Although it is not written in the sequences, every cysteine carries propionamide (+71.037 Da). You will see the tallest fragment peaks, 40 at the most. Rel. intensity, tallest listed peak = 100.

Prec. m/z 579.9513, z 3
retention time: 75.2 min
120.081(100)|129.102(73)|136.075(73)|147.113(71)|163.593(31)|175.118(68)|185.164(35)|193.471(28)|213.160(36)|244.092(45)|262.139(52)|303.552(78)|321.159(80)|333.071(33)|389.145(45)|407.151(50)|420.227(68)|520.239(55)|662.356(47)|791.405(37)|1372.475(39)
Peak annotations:
ion	m/z
y1 +K	147.113
y2 +C	321.159
y3 +V	420.227
y5 +EI	662.356
y6 +E	791.405
b2 +EN	244.092
b3 +Y	407.151
b4 +L	520.239
y1-H2O	129.102
b3-H2O	389.145
internal-IV-CO	185.164
internal-IV	213.160
immonium Y	136.075
Call: ENYLIQDAEEIVCK 99%
Modified residues: only the fixed ones
Theoretical neutral mass: 1736.8291 Da
Precursor error: +1.7 ppm
Share of listed intensity explained: 62%
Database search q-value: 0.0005
Precursor neutral mass: 1736.832 Da

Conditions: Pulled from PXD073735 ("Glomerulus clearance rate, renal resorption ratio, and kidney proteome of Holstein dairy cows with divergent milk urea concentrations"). Sample from Bos taurus. Conditions of this sample: strain: German Holstein; material: kidney cortex and medulla; medium: total mixed ration, 15% crude protein. The enzyme used for digestion was trypsin. The measurements were made on Q Exactive HF.